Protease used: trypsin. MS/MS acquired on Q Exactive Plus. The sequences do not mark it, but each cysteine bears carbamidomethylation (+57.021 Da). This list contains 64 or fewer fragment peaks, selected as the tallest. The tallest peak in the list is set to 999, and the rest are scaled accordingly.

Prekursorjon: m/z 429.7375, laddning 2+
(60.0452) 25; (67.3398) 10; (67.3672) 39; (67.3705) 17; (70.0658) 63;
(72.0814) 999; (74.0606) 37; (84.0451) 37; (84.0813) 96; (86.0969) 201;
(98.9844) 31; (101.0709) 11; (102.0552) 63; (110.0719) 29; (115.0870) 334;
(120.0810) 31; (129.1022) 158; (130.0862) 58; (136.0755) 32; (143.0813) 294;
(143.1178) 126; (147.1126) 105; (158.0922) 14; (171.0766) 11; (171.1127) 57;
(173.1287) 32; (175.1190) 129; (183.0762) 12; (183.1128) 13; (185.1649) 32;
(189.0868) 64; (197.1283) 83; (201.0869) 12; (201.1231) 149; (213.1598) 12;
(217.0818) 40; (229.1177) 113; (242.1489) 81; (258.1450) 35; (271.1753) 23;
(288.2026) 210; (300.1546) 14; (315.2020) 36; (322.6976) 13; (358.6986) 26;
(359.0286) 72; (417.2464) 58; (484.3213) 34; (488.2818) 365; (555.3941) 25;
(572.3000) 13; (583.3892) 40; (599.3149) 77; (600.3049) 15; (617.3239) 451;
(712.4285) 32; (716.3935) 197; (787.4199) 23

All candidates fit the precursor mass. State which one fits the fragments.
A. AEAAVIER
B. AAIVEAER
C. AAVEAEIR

C. Count of matched b and y ions: 4 for A, 5 for B and 10 for C.

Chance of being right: 99%
Ion assignments: 72.0814 -> imm(V) | 84.0451 -> imm(E-H2O) | 86.0969 -> imm(L/I) | 102.0552 -> imm(E) | 115.0870 -> a2+ | 143.0813 -> b2+ | 143.1178 -> AV-CO internal | 158.0922 -> y1-NH3+ | 171.1127 -> AV internal | 175.1190 -> y1+ | 183.0762 -> EA-H2O internal | 201.0869 -> EA internal | 201.1231 -> VE-CO internal | 229.1177 -> VE internal | 242.1489 -> b3+ | 271.1753 -> y2-NH3+ | 288.2026 -> y2+ | 300.1546 -> AVE internal | 358.6986 -> y6++ | 417.2464 -> y3+ | 488.2818 -> y4+ | 599.3149 -> y5-H2O+ | 600.3049 -> y5-NH3+ | 617.3239 -> y5+ | 716.3935 -> y6+ | 787.4199 -> y7+